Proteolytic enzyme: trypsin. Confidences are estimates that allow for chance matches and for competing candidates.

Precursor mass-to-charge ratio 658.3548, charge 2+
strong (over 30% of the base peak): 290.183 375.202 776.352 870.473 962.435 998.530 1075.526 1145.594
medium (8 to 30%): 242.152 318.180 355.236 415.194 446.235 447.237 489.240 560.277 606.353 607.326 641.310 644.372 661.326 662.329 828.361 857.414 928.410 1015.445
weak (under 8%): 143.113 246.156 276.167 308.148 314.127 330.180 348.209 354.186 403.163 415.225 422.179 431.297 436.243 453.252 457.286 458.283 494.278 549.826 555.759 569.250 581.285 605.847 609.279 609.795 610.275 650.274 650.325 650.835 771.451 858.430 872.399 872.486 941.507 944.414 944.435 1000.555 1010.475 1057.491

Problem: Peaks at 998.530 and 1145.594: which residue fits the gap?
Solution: Observed 147.064, residue mass 147.068, matched to phenylalanine (F).

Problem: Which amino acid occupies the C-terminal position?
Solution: That is arginine (R).

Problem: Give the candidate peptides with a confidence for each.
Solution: [Carbamidomethyl]-LFGAPEPSTIAR (fairly confident, 85%) / something unlisted (doubtful, 15%)

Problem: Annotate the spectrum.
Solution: 246.16 y2; 644.37 y6; 870.47 y8; 941.51 y9; 998.53 y10; 1145.59 y11; 318.18 b2; 375.20 b3; 446.24 b4; 290.18 a2

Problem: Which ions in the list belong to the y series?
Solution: y2, y6, y8, y9, y10 and y11.

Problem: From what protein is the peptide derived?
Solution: La-related protein 1 (LARP1, Q6PKG0), residues 754 to 765.